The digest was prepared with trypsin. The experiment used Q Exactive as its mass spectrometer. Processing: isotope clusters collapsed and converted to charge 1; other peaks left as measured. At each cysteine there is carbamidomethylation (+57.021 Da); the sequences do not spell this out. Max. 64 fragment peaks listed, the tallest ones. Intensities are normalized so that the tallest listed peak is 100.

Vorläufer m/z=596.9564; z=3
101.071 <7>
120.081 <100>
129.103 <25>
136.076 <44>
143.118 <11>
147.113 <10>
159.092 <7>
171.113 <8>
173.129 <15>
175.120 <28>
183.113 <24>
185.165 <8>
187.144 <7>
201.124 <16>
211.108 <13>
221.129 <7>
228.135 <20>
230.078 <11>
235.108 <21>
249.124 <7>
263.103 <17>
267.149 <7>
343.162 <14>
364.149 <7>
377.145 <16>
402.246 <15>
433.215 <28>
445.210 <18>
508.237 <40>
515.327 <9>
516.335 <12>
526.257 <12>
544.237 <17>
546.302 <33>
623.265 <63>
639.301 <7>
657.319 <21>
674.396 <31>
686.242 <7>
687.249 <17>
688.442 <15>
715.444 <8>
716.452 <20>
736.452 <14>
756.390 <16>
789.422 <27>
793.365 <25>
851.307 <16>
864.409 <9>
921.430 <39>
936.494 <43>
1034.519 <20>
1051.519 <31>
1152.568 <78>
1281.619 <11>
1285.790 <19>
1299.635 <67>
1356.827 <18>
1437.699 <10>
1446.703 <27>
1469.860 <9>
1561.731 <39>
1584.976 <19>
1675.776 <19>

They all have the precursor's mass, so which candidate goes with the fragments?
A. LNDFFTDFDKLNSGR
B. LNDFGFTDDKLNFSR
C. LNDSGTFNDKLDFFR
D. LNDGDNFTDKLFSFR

Best fit: A
In terms of matched b and y ions, the counts are 15 for A, 7 for B, 6 for C and 6 for D.

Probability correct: 99%
Labelled peaks:
  120.081 F immonium
  1152.568 y10
  1299.635 y11
  936.494 y8
  1561.731 y13
  546.302 y5
  1051.519 y9
  674.396 y6
  433.215 y4
  175.120 y1
  789.422 y7
  1446.703 y12
  235.108 int. DF-CO
  228.135 b2
  1675.776 y14
  263.103 int. DF
  377.145 int. NDF
  343.162 b3
  211.108 b2-NH3
  526.257 y9^2
  230.078 int. ND
  1281.619 y11-H2O
  249.124 int. FT
  364.149 int. FTD
  221.129 int. FT-CO